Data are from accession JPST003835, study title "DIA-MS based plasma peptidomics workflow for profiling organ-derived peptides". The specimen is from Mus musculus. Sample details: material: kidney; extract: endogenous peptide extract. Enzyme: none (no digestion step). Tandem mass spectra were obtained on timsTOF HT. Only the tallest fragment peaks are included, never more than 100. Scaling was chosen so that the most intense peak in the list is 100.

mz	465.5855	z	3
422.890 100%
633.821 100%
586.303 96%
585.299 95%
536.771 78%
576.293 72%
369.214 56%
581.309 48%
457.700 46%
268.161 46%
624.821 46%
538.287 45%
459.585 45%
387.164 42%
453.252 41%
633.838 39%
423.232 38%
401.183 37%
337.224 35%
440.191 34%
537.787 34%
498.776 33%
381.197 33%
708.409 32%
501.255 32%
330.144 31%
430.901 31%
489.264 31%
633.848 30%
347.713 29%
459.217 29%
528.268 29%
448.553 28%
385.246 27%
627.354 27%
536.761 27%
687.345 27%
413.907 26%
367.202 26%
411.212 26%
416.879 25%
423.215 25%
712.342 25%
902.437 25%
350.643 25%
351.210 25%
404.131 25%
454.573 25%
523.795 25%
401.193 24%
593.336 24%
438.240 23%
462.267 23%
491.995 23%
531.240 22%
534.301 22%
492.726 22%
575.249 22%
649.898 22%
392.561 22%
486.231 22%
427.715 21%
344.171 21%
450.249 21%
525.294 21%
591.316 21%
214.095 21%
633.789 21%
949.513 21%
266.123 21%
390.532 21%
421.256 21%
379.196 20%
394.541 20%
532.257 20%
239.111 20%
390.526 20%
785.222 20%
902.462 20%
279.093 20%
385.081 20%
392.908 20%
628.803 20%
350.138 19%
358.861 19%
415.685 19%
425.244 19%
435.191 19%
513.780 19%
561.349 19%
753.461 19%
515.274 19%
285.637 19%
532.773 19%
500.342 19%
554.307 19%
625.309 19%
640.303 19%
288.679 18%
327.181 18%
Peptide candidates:
  KPPAVTNTKAGHSS (very high, 99%)
Error: +2.4 ppm
Matched intensity: 35%
Neutral mass: 1393.735 Da
Order not fixed by the main ion series: K9-A10, H12-S14
Annotation:
y3	330.144
y4	387.164
y6	586.303
y7	687.345
y7 2+	344.171
y8 2+	401.193
y9	902.437
y10 2+	501.255
y11 2+	536.771
y12 2+	585.299
y13 2+	633.821
y13 3+	422.890
b7	708.409
y5-H2O	440.191
y11-NH3 2+	528.268
y12-H2O 2+	576.293
y13-H2O 2+	624.821
y13-NH3 2+	625.309
b6-H2O 2+	288.679
p-H2O 3+	459.585
int(AGH)	266.123
int(PAVT)	369.214